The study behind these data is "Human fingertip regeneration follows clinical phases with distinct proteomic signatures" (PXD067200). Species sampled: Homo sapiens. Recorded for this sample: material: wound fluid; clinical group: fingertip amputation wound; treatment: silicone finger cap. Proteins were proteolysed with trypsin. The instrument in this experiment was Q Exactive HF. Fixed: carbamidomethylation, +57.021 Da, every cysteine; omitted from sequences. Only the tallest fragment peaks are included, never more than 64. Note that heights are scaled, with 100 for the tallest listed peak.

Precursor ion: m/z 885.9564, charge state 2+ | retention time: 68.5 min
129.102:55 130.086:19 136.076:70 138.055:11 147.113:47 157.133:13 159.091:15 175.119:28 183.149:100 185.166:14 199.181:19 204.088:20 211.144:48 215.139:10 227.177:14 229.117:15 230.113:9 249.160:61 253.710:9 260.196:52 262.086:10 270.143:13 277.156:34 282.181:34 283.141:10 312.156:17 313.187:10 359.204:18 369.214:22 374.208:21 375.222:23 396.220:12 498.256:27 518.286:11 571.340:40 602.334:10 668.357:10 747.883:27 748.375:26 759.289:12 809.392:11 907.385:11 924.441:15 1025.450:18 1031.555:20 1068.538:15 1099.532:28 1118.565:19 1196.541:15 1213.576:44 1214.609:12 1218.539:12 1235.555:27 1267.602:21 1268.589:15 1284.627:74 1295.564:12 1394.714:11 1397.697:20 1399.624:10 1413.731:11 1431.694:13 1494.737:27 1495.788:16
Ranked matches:
- LYPIANGNNQS(+27.99)PVDIK - probable, 90%
Theoretical neutral mass: 1769.8948 Da
Share of listed intensity explained: 61%
Protein: Carbonic anhydrase 1 (CA1, P00915)
Protein's organism: Homo sapiens
Measured neutral mass: 1769.898 Da
Order not fixed by the main ion series: L1-Y2, G7-S11, P12-V13
Peak annotations:
129.102 55 y1-18
130.086 19 y1-17
136.076 70 immonium Y
138.055 11 n/a
147.113 47 y1
157.133 13 n/a
159.091 15 n/a
175.119 28 n/a
183.149 100 int(PI-28)
185.166 14 n/a
199.181 19 n/a
204.088 20 n/a
211.144 48 int(PI)
215.139 10 n/a
227.177 14 n/a
229.117 15 int(DI)
230.113 9 n/a
249.160 61 a2
253.710 9 n/a
260.196 52 y2
262.086 10 n/a
270.143 13 n/a
277.156 34 b2
282.181 34 int(PIA)
283.141 10 n/a
312.156 17 int(S(+27.99)PV)
313.187 10 n/a
359.204 18 n/a
369.214 22 n/a
374.208 21 b3
375.222 23 y3
396.220 12 int(PIAN)
498.256 27 n/a
518.286 11 n/a
571.340 40 y5
602.334 10 n/a
668.357 10 y6-18
747.883 27 y14^2+
748.375 26 n/a
759.289 12 n/a
809.392 11 n/a
907.385 11 n/a
924.441 15 n/a
1025.450 18 n/a
1031.555 20 n/a
1068.538 15 n/a
1099.532 28 y10
1118.565 19 n/a
1196.541 15 y11-17
1213.576 44 y11
1214.609 12 n/a
1218.539 12 n/a
1235.555 27 n/a
1267.602 21 y12-17
1268.589 15 n/a
1284.627 74 y12
1295.564 12 n/a
1394.714 11 n/a
1397.697 20 y13
1399.624 10 n/a
1413.731 11 n/a
1431.694 13 n/a
1494.737 27 y14
1495.788 16 n/a